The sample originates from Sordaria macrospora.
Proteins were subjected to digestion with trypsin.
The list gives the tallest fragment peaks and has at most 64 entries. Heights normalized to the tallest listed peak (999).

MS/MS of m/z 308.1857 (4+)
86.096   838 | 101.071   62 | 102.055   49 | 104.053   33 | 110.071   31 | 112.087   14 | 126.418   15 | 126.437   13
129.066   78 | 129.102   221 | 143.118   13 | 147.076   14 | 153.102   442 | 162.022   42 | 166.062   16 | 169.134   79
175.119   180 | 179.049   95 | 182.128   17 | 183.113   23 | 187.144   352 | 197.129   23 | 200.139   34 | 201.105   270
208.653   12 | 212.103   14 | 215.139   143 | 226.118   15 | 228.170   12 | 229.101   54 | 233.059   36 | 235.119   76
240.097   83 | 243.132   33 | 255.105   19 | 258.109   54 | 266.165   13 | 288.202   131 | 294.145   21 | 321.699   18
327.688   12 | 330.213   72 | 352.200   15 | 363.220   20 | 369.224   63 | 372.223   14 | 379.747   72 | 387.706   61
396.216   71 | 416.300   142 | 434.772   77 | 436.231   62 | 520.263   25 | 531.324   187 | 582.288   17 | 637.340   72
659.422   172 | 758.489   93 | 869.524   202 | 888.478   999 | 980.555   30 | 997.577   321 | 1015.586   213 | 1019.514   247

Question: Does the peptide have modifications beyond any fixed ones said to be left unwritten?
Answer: No, none to report.

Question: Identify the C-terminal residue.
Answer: R, arginine.

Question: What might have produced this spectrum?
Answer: TLEQVKDKIR
Posterior probability: 99%
Alternative assignments: none close

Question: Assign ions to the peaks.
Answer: 86.10: imm(L/I), 101.07: imm(Q), 102.06: imm(E), 112.09: imm(R-NH3), 175.12: y1, 187.14: a2, 197.13: b2-H2O, 200.14: y3-NH3++, 208.65: y3++, 215.14: b2, 228.17: internal VK, 240.10: internal EQ-H2O, 243.13: internal LE, 258.11: internal EQ, 266.17: y4++, 288.20: y2, 321.70: y5-NH3++, 330.21: y5++, 372.22: internal KDK, 379.75: y6++, 416.30: y3, 434.77: y7-H2O++, 531.32: y4, 659.42: y5, 758.49: y6, 869.52: y7-NH3, 997.58: y8-H2O, 1015.59: y8

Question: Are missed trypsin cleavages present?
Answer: 2 skipped, after K6 and K8.

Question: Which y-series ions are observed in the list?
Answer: y1, y2, y3, y4, y5, y6 and y8.

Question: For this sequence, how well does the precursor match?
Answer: Calculation gives m/z 308.1858, hence an error of -0.2 ppm.